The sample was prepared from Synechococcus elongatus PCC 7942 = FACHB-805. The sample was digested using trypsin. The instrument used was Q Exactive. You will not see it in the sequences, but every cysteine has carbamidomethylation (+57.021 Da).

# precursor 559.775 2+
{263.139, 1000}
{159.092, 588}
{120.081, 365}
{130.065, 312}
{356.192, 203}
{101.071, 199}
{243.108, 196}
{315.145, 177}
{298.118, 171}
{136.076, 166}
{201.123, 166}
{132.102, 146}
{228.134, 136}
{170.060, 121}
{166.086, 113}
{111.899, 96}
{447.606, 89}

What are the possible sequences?
INQWQWPF (98%)

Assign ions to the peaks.
- y(1), 166.086
- y(2), 263.139
- b(2), 228.134
- b(3), 356.192
- int NQ, 243.108
- int QW, 315.145
- immonium Q, 101.071
- immonium F, 120.081
- immonium W, 159.092

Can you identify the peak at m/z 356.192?
mz=356.192; ion=b(3); description=the first 3 residues (INQ), charge 1+